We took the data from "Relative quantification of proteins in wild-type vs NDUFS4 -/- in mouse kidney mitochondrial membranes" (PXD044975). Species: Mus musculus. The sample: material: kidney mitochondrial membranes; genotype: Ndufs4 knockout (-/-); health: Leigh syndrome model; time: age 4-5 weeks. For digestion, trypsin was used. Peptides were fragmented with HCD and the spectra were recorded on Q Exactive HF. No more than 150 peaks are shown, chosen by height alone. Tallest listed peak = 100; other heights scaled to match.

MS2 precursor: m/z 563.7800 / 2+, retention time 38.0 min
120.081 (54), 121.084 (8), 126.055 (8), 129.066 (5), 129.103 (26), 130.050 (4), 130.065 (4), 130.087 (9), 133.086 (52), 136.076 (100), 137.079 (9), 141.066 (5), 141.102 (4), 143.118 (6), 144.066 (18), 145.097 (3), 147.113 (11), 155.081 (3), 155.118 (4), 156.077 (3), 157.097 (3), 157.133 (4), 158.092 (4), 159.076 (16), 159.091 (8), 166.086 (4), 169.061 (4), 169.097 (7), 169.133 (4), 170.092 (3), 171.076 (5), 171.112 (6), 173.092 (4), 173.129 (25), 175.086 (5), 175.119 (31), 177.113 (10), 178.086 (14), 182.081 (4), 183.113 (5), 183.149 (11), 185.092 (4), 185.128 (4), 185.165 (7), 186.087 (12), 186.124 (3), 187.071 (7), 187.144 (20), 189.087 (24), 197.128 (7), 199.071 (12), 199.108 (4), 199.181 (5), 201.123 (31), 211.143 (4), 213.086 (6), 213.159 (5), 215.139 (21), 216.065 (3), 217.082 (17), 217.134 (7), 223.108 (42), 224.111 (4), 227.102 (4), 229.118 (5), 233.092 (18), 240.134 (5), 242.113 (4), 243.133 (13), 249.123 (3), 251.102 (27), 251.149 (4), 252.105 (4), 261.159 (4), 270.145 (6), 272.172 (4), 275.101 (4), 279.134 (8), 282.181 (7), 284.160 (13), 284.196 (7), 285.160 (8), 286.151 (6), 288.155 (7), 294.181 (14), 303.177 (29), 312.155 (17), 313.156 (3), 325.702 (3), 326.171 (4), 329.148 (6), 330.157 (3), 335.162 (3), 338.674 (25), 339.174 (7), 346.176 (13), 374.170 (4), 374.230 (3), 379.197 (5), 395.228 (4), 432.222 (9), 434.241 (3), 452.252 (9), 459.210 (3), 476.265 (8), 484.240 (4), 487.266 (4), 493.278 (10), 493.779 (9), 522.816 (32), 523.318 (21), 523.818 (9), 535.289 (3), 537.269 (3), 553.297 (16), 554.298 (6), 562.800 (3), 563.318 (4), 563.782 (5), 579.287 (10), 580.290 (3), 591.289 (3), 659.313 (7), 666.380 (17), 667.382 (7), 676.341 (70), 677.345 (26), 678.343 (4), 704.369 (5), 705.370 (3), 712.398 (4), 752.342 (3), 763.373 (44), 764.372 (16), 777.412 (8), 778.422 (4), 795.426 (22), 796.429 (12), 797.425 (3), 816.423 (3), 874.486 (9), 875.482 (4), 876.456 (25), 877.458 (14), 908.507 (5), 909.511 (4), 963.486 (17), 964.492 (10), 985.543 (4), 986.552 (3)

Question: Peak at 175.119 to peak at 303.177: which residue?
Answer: A difference of 128.058 is observed; it matches glutamine (Q), residue mass 128.059.

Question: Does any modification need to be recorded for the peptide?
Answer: No, none to report.

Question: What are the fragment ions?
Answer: 175.119: y(1) +R; 303.177: y(2) +Q; 432.222: y(3) +E; 579.287: y(4) +F; 676.341: y(5) +P; 338.674: y(5) 2+; 763.373: y(6) +S; 876.456: y(7) +L; 963.486: y(8) +S; 251.102: b(2) +YS; 158.092: y(1)-NH3; 286.151: y(2)-NH3; 659.313: y(5)-NH3; 330.157: y(5)-NH3 2+; 233.092: b(2)-H2O; 346.176: b(3)-H2O; 223.108: a(2); 563.782: precursor 2+; 157.097: SP-CO internal; 173.129: SL-CO internal; 183.113: SL-H2O internal; 185.092: SP internal; 201.123: SL internal; 270.145: SLS-H2O internal; 288.155: SLS internal; 374.170: PFE internal; 120.081: Imm-F; 136.076: Imm-Y; 121.084: Imm-F M+1; 137.079: Imm-Y M+1; 224.111: a(2) M+1; 252.105: b(2) M+1; 339.174: y(5) 2+ M+1; 580.290: y(4) M+1; 677.345: y(5) M+1; 678.343: y(5) M+2; 764.372: y(6) M+1; 877.458: y(7) M+1; 964.492: y(8) M+1

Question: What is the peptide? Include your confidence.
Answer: YSLSPFEQR
Chance of being right: 99%
Competing matches: none

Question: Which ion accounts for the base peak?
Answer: At m/z 136.076: Imm-Y, corresponding to the immonium ion of tyrosine.

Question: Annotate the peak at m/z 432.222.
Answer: Assignment for m/z 432.222: y(3), i.e. the last 3 residues (EQR), charge 1+.